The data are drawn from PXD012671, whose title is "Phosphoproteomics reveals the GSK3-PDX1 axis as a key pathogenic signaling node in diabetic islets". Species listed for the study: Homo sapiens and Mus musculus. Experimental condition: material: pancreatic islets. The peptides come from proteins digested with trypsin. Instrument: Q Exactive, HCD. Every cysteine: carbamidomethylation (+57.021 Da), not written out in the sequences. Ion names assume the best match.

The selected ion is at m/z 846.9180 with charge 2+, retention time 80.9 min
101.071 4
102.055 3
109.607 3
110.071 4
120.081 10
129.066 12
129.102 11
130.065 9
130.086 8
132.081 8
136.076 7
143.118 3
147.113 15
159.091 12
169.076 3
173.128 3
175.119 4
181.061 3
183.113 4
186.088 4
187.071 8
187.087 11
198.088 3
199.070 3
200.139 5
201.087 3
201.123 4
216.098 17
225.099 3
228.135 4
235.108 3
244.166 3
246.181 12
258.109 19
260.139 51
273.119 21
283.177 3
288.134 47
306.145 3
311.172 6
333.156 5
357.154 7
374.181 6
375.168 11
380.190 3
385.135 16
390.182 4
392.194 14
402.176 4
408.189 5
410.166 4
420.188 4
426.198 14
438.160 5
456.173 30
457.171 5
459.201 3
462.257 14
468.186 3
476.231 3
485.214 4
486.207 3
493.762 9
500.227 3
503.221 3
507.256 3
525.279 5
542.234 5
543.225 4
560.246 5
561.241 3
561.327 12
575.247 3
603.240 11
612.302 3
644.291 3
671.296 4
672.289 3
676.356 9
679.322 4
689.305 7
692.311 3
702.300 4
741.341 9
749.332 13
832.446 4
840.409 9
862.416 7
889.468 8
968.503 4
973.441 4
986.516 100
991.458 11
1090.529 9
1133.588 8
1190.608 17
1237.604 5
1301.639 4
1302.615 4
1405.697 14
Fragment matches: 986.516 y10; 260.139 a2; 288.134 b2; 273.119 int SQG; 1190.608 y12; 216.098 int SQ; 147.113 y1; 462.257 y4; 1405.697 y14; 426.198 int PGGVD; 246.181 y2; 561.327 y5; 159.091 immonium W; 129.102 y1-H2O; 375.168 b3; 120.081 immonium F; 676.356 y6; 493.762 y10²⁺; 130.086 y1-NH3; 1133.588 y11; 889.468 y9; 689.305 b6-H2O; 357.154 b3-H2O; 311.172 int PGGV; 542.234 b5-H2O; 560.246 b5; 333.156 int QGF; 485.214 b4-H2O; 101.071 immonium Q; 968.503 y10-H2O; 420.188 int SQGF; 1301.639 y13-NH3; 402.176 int WSQ; 543.225 b5-NH3; 186.088 int QG; 832.446 y8; 503.221 b4; 459.201 int WSQG; 198.088 int SQ-H2O; 102.055 immonium E
Candidate: TWSQGFPGGVDVSEVK
Estimated probability: 0.99
Other candidates: -
Modifications: none; Molecular formula: C76H113N19O25; Error: +3.5 ppm; Share of listed intensity explained: 58%; Measured neutral mass: 1691.821 Da